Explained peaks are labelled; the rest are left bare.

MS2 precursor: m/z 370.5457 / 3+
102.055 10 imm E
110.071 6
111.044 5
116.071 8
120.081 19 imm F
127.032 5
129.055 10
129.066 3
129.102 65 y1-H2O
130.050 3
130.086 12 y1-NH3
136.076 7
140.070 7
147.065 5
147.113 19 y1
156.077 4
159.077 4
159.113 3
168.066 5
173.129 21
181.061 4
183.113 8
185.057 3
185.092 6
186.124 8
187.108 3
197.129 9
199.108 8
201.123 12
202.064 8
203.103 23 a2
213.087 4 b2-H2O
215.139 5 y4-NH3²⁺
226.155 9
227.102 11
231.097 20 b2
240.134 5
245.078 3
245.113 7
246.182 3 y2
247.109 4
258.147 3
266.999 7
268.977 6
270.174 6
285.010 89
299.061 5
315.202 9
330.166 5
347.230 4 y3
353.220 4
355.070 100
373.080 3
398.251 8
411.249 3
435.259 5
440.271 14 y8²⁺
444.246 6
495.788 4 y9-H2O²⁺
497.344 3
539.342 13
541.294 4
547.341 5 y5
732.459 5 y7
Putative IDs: {"TEFGKTVTVK": "very strong"}
Elemental formula: C50H84N12O16 | Theoretical neutral mass: 1108.6128 Da | Precursor error: +2.2 ppm | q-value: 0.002 | Residues whose order the peaks leave open: T1-E2, G4-K5, T6-V7

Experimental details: The sample was taken from Siniperca chuatsi. Conditions of this sample: material: fermented fish (Chouguiyu); treatment: spontaneous fermentation; time: 8 days fermentation; extract: peptide extract (0.01 M HCl, ethanol deproteinised). Sample preparation did not include digestion with a protease. Acquisition details: instrument Q Exactive HF, fragmentation HCD.